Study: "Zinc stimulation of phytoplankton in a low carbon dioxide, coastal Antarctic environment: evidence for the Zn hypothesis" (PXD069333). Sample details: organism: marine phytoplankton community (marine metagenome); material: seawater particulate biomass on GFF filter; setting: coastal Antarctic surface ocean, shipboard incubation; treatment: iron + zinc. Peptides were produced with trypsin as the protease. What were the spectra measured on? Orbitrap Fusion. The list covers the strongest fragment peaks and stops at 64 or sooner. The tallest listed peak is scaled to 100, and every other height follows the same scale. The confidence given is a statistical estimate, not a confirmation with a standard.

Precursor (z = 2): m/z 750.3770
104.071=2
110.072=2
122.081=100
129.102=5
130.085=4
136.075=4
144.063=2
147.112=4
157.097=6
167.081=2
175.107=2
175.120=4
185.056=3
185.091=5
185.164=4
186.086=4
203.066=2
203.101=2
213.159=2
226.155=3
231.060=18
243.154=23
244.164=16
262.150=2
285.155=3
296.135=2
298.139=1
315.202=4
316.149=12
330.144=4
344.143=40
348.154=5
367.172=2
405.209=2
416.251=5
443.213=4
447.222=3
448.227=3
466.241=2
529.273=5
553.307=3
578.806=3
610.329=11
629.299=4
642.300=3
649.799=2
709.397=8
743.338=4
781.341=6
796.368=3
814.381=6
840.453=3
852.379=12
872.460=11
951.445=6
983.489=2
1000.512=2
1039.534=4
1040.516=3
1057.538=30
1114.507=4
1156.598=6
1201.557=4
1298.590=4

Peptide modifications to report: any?
No, nothing to report.

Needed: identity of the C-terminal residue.
K (lysine).

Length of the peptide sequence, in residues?
14 residues.

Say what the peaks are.
147.112 y1; 244.164 y2; 315.202 y3; 416.251 y4; 553.307 y5; 610.329 y6; 709.397 y7; 872.460 y8; 1000.512 y9; 1057.538 y10; 529.273 y10 2+; 1156.598 y11; 578.806 y11 2+; 231.060 b2; 344.143 b3; 443.213 b4; 129.102 y1-H2O; 130.085 y1-NH3; 226.155 y2-H2O; 983.489 y9-NH3; 1039.534 y10-H2O; 1040.516 y10-NH3; 203.066 a2; 316.149 a3; 157.097 int(VG); 185.164 int(LV-CO); 186.086 int(GQ); 213.159 int(LV); 285.155 int(VGQ); 296.135 int(GHT); 367.172 int(GHTA); 110.072 imm H; 136.075 imm Y

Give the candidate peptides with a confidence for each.
DDLVGQYVGHTAPK
Reliability: almost certain, 99%
Alternatives: none